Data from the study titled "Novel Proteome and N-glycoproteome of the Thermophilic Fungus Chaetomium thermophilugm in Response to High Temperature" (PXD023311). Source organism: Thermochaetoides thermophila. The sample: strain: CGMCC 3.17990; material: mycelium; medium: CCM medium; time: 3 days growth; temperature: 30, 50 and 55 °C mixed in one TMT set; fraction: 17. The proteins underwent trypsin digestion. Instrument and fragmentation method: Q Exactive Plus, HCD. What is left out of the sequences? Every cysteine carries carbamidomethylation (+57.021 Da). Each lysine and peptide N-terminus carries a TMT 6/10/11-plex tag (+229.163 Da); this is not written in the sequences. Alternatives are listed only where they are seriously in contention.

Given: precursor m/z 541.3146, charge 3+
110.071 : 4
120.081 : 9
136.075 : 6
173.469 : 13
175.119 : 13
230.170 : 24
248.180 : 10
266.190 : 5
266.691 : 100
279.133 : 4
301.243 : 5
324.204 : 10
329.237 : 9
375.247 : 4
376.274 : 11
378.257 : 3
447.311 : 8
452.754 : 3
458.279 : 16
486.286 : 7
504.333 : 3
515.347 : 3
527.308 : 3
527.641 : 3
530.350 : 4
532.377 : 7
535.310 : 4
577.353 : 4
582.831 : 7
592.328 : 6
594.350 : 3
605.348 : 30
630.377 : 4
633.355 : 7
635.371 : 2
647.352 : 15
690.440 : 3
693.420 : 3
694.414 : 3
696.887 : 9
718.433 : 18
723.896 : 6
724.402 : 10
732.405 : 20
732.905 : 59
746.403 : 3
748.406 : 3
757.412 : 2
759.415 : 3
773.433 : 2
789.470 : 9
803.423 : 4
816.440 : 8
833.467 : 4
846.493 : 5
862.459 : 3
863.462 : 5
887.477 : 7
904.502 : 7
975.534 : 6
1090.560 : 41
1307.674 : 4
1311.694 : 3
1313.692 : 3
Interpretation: VEFIAGEDKR
Reliability: 0.99
Elemental formula: C67[13C]8H122N16[15N]2O21 | Source protein: RNA helicase (CTHT_0054430, G0SBQ7) | Location: 526-535 | Measured neutral mass: 1620.922 Da | Residues whose order the peaks leave open: none
Peak identities: imm. F 120.081, y1+ 175.119, intact tag 230.170, y2++ 266.691, a1+ 301.243, y3++ 324.204, b1+ 329.237, y6++ 452.754, b2+ 458.279, y2-NH3+ 515.347, y2+ 532.377, precursor-H2O+++ 535.310, a3+ 577.353, y8++ 582.831, b3+ 605.348, y3-NH3+ 630.377, y9++ 647.352, a4+ 690.440, b4+ 718.433, y4-NH3+ 759.415, b5+ 789.470, y5-NH3+ 816.440, y5+ 833.467, b6+ 846.493, y6-NH3+ 887.477, y6+ 904.502, b7+ 975.534, b8+ 1090.560
Probably co-isolated: GAGAFTQYM(+15.99)AK, 3+, precursor 540.29. Ions: y1+ 376.274, y2+ 447.311, b4+ 486.286, y3+ 594.350, b5+ 633.355, y4+ 757.412, b7+ 862.459